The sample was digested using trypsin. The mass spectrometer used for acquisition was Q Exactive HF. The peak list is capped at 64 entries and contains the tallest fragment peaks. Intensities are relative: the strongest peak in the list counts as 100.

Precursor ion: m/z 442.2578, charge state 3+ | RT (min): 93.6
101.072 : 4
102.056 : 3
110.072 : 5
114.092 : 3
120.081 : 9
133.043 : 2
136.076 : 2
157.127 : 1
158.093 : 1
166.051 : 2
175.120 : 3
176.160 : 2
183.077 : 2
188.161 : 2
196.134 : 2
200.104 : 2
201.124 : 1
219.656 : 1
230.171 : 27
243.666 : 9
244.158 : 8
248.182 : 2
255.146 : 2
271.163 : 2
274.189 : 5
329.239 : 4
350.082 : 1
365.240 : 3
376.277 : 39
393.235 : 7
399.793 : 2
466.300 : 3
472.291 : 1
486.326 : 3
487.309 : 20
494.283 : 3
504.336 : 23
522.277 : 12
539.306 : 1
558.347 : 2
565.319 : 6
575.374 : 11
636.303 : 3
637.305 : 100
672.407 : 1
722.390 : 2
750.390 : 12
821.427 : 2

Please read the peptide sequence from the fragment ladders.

Precursor neutral mass is 1323.752 Da (m/z 442.2578, charge state 3+).

y series read C-terminus first; origin at water plus a proton (19.018):
y1 376.277: +357.259 = K(+229.16)
y2 504.336: +128.059 = Q
y3 575.374: +71.038 = A
Difference between MH+ and the last y ion: 749.38 = a stretch that the mass alone does not identify

Reading from the N-terminal end, the b series starts at a proton (1.007):
b1 393.235: +392.228 = Y with the terminal +229.16
b2 522.277: +129.042 = E
b3 637.305: +115.028 = D
b4 750.390: +113.085 = L/I
b5 821.427: +71.037 = A
Last b -> MH+ - H2O (whole peptide): 485.32 = a gap that could be K(+229.16) + Q

Matched to [TMT6plex]-YEDIAQK[TMT6plex], 1323.744 Da calc. The masses do not tell L from I, so that choice is not read from the ladders.

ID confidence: very strong
Peak annotations:
immonium Q: 101.07
immonium E: 102.06
immonium Y: 136.08
internal-AQ: 200.10
tag ion: 230.17
y2-NH3^2: 244.16
a1: 365.24
y1: 376.28
b1: 393.24
y2-H2O: 486.33
y2-NH3: 487.31
a2: 494.28
y2: 504.34
b2: 522.28
y3-NH3: 558.35
y3: 575.37
b3: 637.31
a4: 722.39
b4: 750.39
b5: 821.43